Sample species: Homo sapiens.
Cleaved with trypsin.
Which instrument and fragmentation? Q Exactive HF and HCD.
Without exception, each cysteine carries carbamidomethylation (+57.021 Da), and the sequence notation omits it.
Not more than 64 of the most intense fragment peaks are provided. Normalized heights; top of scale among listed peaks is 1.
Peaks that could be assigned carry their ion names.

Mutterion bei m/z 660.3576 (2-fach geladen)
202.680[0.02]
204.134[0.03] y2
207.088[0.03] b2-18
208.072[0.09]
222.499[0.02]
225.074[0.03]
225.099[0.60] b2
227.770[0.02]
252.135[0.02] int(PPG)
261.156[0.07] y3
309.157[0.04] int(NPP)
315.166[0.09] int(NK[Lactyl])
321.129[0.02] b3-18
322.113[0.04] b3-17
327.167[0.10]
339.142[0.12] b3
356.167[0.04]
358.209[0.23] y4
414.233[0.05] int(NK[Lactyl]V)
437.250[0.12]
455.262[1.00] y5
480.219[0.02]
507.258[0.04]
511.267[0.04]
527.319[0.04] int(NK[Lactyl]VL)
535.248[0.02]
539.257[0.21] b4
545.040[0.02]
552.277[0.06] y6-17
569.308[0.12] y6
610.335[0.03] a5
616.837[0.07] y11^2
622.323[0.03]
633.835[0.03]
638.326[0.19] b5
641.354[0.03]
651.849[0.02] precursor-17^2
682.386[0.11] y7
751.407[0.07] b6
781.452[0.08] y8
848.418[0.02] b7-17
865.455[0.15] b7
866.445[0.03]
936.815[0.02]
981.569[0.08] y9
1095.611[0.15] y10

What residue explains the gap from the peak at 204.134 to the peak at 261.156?
The spacing of 57.022 matches glycine (G), whose residue mass is 57.021.

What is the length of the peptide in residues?
Number of residues: 12.

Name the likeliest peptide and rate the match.
SHNK[Lactyl]VLNPPGGK (confidence 0.90)